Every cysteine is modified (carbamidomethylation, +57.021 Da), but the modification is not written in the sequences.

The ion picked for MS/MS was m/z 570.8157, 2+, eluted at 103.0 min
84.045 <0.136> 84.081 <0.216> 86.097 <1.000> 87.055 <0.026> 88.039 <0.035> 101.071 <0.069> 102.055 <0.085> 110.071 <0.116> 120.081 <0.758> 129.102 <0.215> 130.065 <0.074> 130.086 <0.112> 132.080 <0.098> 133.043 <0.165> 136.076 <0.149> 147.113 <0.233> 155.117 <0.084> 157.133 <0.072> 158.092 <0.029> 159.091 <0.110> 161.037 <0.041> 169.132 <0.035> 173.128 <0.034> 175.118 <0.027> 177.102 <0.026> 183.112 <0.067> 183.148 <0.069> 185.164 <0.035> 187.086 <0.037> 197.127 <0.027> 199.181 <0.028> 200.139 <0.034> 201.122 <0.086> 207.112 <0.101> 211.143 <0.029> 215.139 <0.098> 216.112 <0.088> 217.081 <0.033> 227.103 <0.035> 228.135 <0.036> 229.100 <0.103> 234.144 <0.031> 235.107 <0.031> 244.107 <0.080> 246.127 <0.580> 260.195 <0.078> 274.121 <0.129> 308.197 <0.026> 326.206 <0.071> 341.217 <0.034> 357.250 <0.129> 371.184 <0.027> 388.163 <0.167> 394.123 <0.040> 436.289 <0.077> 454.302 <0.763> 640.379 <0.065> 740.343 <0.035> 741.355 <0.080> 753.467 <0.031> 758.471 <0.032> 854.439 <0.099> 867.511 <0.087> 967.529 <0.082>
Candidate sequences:
- CLNLWPPLK - 99%
Modifications: only the fixed ones
Elemental formula: C54H85N13O12S
Calculated mass: 1139.6161 Da
Precursor error: +0.6 ppm
Residues the ladder does not order: C1-L2
Fragment ions: 84.08 (Imm-K-17) | 86.10 (Imm-L/I) | 87.06 (Imm-N) | 129.10 (y1-18) | 130.09 (y1-17) | 133.04 (a1) | 147.11 (y1) | 159.09 (Imm-W) | 183.15 (internal PL-28) | 200.14 (internal LN-28) | 211.14 (internal PL) | 228.14 (internal LN) | 246.13 (a2) | 260.20 (y2) | 274.12 (b2) | 308.20 (internal PPL) | 341.22 (internal LNL) | 357.25 (y3) | 388.16 (b3) | 436.29 (y4-18) | 454.30 (y4) | 640.38 (y5) | 753.47 (y6) | 867.51 (y7)

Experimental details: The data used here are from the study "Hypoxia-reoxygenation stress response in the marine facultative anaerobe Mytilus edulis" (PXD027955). Species sampled: Mytilus edulis. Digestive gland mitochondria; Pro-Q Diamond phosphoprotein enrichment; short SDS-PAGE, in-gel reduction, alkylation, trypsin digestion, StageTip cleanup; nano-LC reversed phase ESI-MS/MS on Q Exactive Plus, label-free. Sample details: material: digestive gland mitochondria; extract: phosphoprotein enrichment; treatment: hypoxia-reoxygenation (10 min anoxia, 15 min reoxygenation). The digestion used trypsin.